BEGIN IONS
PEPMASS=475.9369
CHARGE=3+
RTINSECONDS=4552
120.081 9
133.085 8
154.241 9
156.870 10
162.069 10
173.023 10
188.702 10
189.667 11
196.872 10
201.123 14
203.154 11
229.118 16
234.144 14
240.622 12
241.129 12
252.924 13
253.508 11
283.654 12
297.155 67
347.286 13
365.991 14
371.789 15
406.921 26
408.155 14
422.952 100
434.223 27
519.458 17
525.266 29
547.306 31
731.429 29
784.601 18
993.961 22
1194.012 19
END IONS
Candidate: VEPAQVAALLEASK (confidence 90%)
Modifications: none
Elemental formula: C63H108N16O21
Theoretical neutral mass: 1424.7875 Da
Precursor error: +1.0 ppm
Explained intensity: 35%
Bonds covered: 6 of 13
Taxon: Candidatus Thiodictyon
Neutral mass: 1424.789 Da
Order not shown by the fragments: V1-E2, P3-Q5, V6-A7, A8-L9, E11-A12, S13-K14
Fragment annotation: 201.123 [a2]; 229.118 [b2]; 234.144 [y2]; 297.155 [int(PAQ)]; 434.223 [y4]; 525.266 [b5]; 547.306 [y5]; 731.429 [y7]

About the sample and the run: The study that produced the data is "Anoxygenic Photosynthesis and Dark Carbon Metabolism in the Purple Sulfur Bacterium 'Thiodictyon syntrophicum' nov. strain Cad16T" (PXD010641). Sampled organism(s): Candidatus Thiodictyon syntrophicum str. Cad16. Experimental condition: strain: Cad16T; genome: GCA_002813775.1; material: cells from in situ dialysis bag culture; medium: autotrophic Pfennig's medium II; setting: Lake Cadagno chemocline, in situ. Peptides were produced with trypsin as the protease. Acquisition: HCD on Q Exactive.